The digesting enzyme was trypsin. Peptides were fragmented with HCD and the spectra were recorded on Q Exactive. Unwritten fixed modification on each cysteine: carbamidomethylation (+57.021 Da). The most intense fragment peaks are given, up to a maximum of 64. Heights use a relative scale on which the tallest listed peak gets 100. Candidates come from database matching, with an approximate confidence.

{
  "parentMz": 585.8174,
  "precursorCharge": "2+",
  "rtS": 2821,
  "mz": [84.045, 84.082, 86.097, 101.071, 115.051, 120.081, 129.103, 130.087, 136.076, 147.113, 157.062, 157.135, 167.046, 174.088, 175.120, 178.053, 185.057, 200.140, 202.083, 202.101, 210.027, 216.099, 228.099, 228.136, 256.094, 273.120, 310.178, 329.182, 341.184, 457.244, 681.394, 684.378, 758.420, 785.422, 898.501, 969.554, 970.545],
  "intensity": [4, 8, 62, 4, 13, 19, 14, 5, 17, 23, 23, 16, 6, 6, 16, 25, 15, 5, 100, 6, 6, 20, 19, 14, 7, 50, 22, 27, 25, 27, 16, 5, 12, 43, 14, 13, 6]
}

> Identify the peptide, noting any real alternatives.
1. SNALTNIFYK: 99%

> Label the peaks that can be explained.
immonium K-NH3 84.08, immonium L/I 86.10, immonium F 120.08, y(1)-H2O 129.10, y(1)-NH3 130.09, immonium Y 136.08, y(1) 147.11, a(2) 174.09, b(2)-NH3 185.06, int. NI-CO 200.14, b(2) 202.08, int. TN 216.10, int. NI 228.14, b(3)-NH3 256.09, b(3) 273.12, y(2) 310.18, int. LTN 329.18, y(3) 457.24, y(5) 684.38, y(6) 785.42, y(7) 898.50, y(8) 969.55